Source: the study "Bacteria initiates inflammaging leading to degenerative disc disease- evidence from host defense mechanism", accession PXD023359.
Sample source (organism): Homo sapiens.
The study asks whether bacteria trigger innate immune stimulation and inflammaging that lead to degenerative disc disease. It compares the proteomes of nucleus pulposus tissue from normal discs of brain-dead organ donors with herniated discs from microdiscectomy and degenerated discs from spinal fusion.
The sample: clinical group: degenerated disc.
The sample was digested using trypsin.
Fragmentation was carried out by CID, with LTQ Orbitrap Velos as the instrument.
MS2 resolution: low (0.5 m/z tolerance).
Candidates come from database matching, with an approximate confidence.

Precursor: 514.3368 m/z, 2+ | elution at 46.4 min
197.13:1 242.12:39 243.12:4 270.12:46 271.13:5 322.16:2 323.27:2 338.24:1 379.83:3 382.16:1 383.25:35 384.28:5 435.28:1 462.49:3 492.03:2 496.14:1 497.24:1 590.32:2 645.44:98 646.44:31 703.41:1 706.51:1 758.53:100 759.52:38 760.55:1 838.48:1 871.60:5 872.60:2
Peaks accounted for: 242.12 a2, 270.12 b2, 322.16 y2, 323.27 y5++, 379.83 y6++, 383.25 b3, 384.28 b3 iso1, 435.28 y3, 645.44 y5, 646.44 y5 iso1, 706.51 b6, 758.53 y6, 759.52 y6 iso1, 871.60 y7, 872.60 y7 iso1
Matches:
1) [Carbamidomethyl]-VLLPLIFR (80%)
Measured neutral mass: 1026.659 Da